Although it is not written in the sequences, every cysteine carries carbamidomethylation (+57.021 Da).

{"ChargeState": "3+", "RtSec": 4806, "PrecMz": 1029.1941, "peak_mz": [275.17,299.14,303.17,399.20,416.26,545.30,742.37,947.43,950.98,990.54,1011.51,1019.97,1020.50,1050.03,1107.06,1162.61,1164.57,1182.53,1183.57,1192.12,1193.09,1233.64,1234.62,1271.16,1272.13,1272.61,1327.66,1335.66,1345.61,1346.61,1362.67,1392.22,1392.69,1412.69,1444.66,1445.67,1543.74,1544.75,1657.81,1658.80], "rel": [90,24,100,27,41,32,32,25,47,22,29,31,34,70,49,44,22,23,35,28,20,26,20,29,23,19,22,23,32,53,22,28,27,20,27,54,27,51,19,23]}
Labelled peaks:
- 303.17: b2
- 275.17: a2
- 1050.03: y18++
- 1107.06: y19++
- 950.98: y16++
- 416.26: b3
- 742.37: b7-H2O
- 545.30: b4
- 1271.16: y23++
- 1392.22: y25++
- 1192.12: y21++
- 1233.64: y22-H2O++
- 1335.66: y24++
Peptide matches:
1) [Delta:H(2)C(2)]-LYLEGTGINPTPVDLHEQQLSLNQHSR (35%)

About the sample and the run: Organism: Mus musculus. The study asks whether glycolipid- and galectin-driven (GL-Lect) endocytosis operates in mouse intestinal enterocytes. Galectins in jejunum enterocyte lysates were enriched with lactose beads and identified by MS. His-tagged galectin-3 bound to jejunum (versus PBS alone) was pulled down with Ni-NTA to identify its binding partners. Experimental condition: strain: C57BL/6; material: jejunum enterocytes. Digestion of the proteins employed trypsin. Fragmentation method: HCD.